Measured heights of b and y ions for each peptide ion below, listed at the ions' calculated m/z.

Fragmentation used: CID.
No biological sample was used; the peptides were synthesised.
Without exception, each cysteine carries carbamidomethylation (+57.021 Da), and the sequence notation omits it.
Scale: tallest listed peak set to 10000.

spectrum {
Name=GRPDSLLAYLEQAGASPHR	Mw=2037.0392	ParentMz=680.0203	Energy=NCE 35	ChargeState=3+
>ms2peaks
213.61 / 317 = b4^2
284.15 / 159 = y5^2
312.18 / 159 = y2
312.66 / 317 = y6^2
348.18 / 159 = y7^2
370.21 / 794 = b7^2
405.73 / 1269 = b8^2
409.23 / 3967 = y3
412.21 / 317 = y8^2
426.21 / 635 = b4
487.26 / 3017 = b9^2
496.26 / 5711 = y4
513.24 / 476 = b5
533.28 / 6350 = y10^2
543.80 / 1746 = b10^2
567.30 / 3492 = y5
608.32 / 1904 = b11^2
614.81 / 2222 = y11^2
624.32 / 10000 = y6
626.33 / 2697 = b6
650.33 / 1111 = y12^2
672.35 / 1746 = b12^2
695.36 / 4761 = y7
706.87 / 476 = y13^2
707.87 / 3333 = b13^2
736.38 / 1269 = b14^2
739.41 / 1428 = b7
763.41 / 794 = y14^2
771.90 / 2381 = b15^2
806.93 / 635 = y15^2
810.45 / 3017 = b8
815.42 / 2222 = b16^2
823.42 / 3175 = y8
864.44 / 476 = y16^2
912.97 / 952 = y17^2
932.47 / 4761 = b18^2
952.46 / 2856 = y9
973.51 / 3175 = b9
1065.54 / 794 = y10
1086.59 / 1587 = b10
1215.64 / 635 = b11
1228.61 / 317 = y11
1414.73 / 159 = b13
}

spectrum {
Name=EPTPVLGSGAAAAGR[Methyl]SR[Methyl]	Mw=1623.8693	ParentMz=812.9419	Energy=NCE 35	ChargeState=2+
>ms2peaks
494.77 / 200 = y11^2
551.31 / 200 = y12^2
637.36 / 100 = b6
645.38 / 100 = y6
649.37 / 900 = y14^2
675.36 / 100 = b15^2
699.89 / 1300 = y15^2
716.42 / 200 = y7
748.42 / 10000 = y16^2
781.41 / 1801 = b8
787.45 / 200 = y8
844.47 / 100 = y9
931.51 / 100 = y10
988.53 / 300 = y11
1101.61 / 200 = y12
1349.72 / 100 = b15
1436.75 / 200 = b16
}

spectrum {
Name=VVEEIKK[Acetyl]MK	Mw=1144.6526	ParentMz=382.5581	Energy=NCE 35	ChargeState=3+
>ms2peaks
199.14 / 1000 = b2
345.22 / 1500 = y5^2
409.74 / 200 = y6^2
448.26 / 100 = y3
457.23 / 200 = b4
474.27 / 10000 = y7^2
523.80 / 5801 = y8^2
}

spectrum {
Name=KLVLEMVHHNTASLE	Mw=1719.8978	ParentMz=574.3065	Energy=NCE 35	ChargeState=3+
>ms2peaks
261.14 / 800 = y2
348.18 / 200 = y3
475.78 / 400 = b8^2
504.25 / 200 = y9^2
544.31 / 200 = b9^2
601.33 / 300 = b10^2
634.30 / 100 = y6
651.85 / 600 = b11^2
687.37 / 1500 = b12^2
690.83 / 100 = y12^2
714.42 / 600 = b6
730.89 / 3701 = b13^2
740.37 / 400 = y13^2
771.36 / 200 = y7
787.43 / 10000 = b14^2
796.91 / 2200 = y14^2
}

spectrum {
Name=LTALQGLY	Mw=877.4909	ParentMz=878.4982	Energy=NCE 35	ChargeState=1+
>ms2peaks
286.18 / 200 = b3
352.19 / 100 = y3
399.26 / 500 = b4
480.25 / 1600 = y4
527.32 / 2000 = b5
584.34 / 1899 = b6
593.33 / 1000 = y5
664.37 / 700 = y6
697.42 / 10000 = b7
}

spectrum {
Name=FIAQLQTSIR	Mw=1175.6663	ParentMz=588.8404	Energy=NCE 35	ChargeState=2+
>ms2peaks
175.12 / 600 = y1
261.16 / 2400 = b2
288.20 / 1200 = y2
302.67 / 1899 = y5^2
332.20 / 1100 = b3
359.22 / 700 = y6^2
375.24 / 1801 = y3
423.25 / 400 = y7^2
458.76 / 3401 = y8^2
460.26 / 2700 = b4
476.28 / 3601 = y4
515.31 / 1300 = y9^2
573.34 / 5698 = b5
604.34 / 4900 = y5
701.40 / 1500 = b6
717.43 / 4900 = y6
802.45 / 900 = b7
845.48 / 3101 = y7
889.48 / 800 = b8
916.52 / 10000 = y8
1002.56 / 900 = b9
1029.61 / 500 = y9
}

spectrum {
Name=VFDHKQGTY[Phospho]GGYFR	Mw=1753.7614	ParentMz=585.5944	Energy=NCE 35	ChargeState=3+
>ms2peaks
175.12 / 299 = y1
247.14 / 1492 = b2
322.19 / 597 = y2
362.17 / 1045 = b3
378.20 / 299 = b6^2
406.71 / 299 = b7^2
421.67 / 149 = y6^2
457.23 / 1194 = b8^2
472.19 / 2389 = y7^2
485.25 / 746 = y3
499.23 / 1045 = b4
500.70 / 2090 = y8^2
542.27 / 1194 = y4
564.73 / 1492 = y9^2
599.29 / 3582 = y5
607.26 / 299 = b10^2
627.32 / 1344 = b5
628.78 / 4031 = y10^2
635.77 / 149 = b11^2
697.31 / 7314 = y11^2
717.30 / 448 = b12^2
754.82 / 10000 = y12^2
755.38 / 8659 = b6
790.83 / 746 = b13^2
812.40 / 597 = b7
828.35 / 4329 = y13^2
842.32 / 2090 = y6
943.37 / 448 = y7
1000.39 / 1194 = y8
1256.55 / 149 = y10
}

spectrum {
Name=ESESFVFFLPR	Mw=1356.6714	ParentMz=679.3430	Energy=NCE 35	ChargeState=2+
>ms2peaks
217.08 / 1000 = b2
272.17 / 8101 = y2
346.12 / 1899 = b3
385.26 / 10000 = y3
433.16 / 1200 = b4
463.27 / 600 = y7^2
532.32 / 8301 = y4
571.31 / 1000 = y9^2
580.22 / 2500 = b5
614.82 / 200 = y10^2
778.46 / 9502 = y6
826.36 / 2700 = b7
925.53 / 2500 = y7
973.43 / 4099 = b8
1012.56 / 2200 = y8
1086.51 / 5098 = b9
1141.60 / 1700 = y9
1183.57 / 100 = b10
}

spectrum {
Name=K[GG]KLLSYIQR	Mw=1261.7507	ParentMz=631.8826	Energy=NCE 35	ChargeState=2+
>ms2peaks
303.18 / 700 = y2
371.24 / 3701 = b2
390.22 / 100 = y6^2
416.26 / 800 = y3
484.32 / 2300 = b3
510.81 / 700 = y8^2
544.83 / 200 = b8^2
579.32 / 2200 = y4
597.41 / 2200 = b4
666.36 / 4800 = y5
684.44 / 500 = b5
779.44 / 6201 = y6
847.50 / 600 = b6
892.53 / 10000 = y7
960.59 / 700 = b7
1020.62 / 900 = y8
1088.65 / 600 = b8
}

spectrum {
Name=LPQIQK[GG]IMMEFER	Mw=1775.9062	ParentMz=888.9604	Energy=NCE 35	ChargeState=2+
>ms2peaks
304.16 / 300 = y2
339.20 / 600 = b3
451.23 / 1400 = y3
452.29 / 800 = b4
468.29 / 200 = b7^2
580.35 / 2800 = b5
599.33 / 200 = b9^2
663.32 / 200 = y9^2
663.85 / 200 = b10^2
711.31 / 3101 = y5
719.86 / 400 = y10^2
737.38 / 100 = b11^2
783.89 / 900 = y11^2
822.48 / 1801 = b6
832.42 / 10000 = y12^2
842.35 / 4399 = y6
935.57 / 1200 = b7
955.44 / 2900 = y7
1066.61 / 1200 = b8
1197.65 / 3101 = b9
1325.63 / 3201 = y9
1326.69 / 2000 = b10
1438.72 / 1801 = y10
1473.76 / 200 = b11
1566.78 / 600 = y11
1602.80 / 400 = b12
}

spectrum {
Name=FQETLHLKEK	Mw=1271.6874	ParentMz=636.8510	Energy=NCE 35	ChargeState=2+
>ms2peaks
276.13 / 3799 = b2
327.70 / 700 = y5^2
404.25 / 1400 = y3
405.18 / 1200 = b3
434.77 / 100 = y7^2
499.28 / 1600 = b8^2
506.22 / 600 = b4
517.33 / 2100 = y4
563.80 / 2000 = b9^2
619.31 / 7500 = b5
654.39 / 3301 = y5
756.37 / 2000 = b6
767.48 / 1801 = y6
868.53 / 4299 = y7
869.45 / 4700 = b7
997.55 / 10000 = b8
1125.63 / 200 = y9
1126.59 / 1400 = b9
}

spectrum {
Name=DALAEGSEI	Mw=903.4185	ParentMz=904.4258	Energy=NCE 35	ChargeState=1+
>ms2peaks
300.16 / 100 = b3
371.19 / 300 = b4
500.24 / 1600 = b5
534.24 / 1899 = y5
557.26 / 800 = b6
605.28 / 1400 = y6
644.29 / 2600 = b7
718.36 / 900 = y7
773.33 / 10000 = b8
}

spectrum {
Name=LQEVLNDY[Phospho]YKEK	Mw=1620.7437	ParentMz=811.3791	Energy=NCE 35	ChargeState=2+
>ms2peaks
242.15 / 1200 = b2
276.16 / 400 = y2
371.19 / 2600 = b3
404.25 / 600 = y3
463.19 / 100 = y6^2
470.26 / 2100 = b4
520.21 / 300 = y7^2
567.31 / 1700 = y4
576.75 / 400 = y8^2
583.34 / 1200 = b5
626.29 / 500 = y9^2
673.81 / 600 = b10^2
690.81 / 3501 = y10^2
697.39 / 400 = b6
738.33 / 600 = b11^2
754.84 / 900 = y11^2
925.37 / 3000 = y6
1039.41 / 9800 = y7
1055.44 / 600 = b8
1152.50 / 10000 = y8
1218.51 / 700 = b9
1251.57 / 4199 = y9
1346.60 / 600 = b10
1380.61 / 2200 = y10
1475.65 / 1000 = b11
}

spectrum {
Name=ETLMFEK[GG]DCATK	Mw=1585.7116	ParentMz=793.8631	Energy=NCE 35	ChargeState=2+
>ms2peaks
248.16 / 400 = y2
319.20 / 500 = y3
344.18 / 1000 = b3
418.70 / 200 = y6^2
475.22 / 400 = b4
479.23 / 2400 = y4
483.22 / 200 = y7^2
556.76 / 1100 = y8^2
594.26 / 3899 = y5
622.29 / 2900 = b5
634.77 / 200 = b9^2
670.29 / 500 = b10^2
678.82 / 3201 = y10^2
720.81 / 600 = b11^2
729.34 / 10000 = y11^2
751.33 / 2500 = b6
836.39 / 3301 = y6
965.44 / 5698 = y7
993.47 / 1400 = b7
1108.50 / 1100 = b8
1112.50 / 6899 = y8
1243.54 / 2200 = y9
1268.53 / 400 = b9
1339.57 / 400 = b10
1356.63 / 300 = y10
1440.61 / 500 = b11
}